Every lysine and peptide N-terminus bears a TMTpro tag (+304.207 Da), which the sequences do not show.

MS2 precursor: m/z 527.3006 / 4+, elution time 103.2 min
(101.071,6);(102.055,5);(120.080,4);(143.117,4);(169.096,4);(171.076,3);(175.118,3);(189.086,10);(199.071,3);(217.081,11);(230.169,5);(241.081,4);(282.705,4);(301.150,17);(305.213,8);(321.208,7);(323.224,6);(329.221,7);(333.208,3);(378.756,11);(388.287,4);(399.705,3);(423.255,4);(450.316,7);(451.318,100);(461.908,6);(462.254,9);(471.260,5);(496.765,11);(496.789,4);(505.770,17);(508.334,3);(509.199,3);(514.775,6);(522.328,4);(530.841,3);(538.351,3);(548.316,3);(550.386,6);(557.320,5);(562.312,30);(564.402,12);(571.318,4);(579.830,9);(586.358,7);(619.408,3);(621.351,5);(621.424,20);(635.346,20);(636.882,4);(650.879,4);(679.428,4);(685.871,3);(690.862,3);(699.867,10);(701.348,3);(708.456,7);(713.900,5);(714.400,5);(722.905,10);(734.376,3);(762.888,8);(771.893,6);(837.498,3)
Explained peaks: 101.07 = Imm-Q, 102.06 = Imm-E, 189.09 = internal-ES-CO, 199.07 = internal-ES-H2O, 217.08 = internal-ES, 282.71 = y2++, 305.21 = whole tag, 329.22 = b3-H3PO4++, 378.76 = b4-H3PO4++, 451.32 = y1, 462.25 = b5-H2O++, 471.26 = b5++, 505.77 = b6-H2O++, 514.78 = b6++, 522.33 = b7-H3PO4++, 562.31 = b7-H2O++, 564.40 = y2, 571.32 = b7++, 586.36 = b8-H3PO4++, 621.42 = y3, 635.35 = b8++, 650.88 = b9-H3PO4++, 690.86 = b9-H2O++, 699.87 = b9++, 708.46 = y4, 722.91 = b11-H3PO4++, 734.38 = b10-H2O++, 762.89 = b11-H2O++, 771.89 = b11++, 837.50 = y5
Candidates, best first: {"RLT(ph)VSSLQESGLK": 0.95}
Modified residues: phosphorylation on T3 | Molecular formula: C76[13C]14H159N20[15N]4O30P | Bond coverage: 8 of 12 | Measured neutral mass: 2105.173 Da

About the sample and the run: Conditions of this sample: fraction: 1. Enzyme used for proteolysis: trypsin. Ions fragmented via HCD.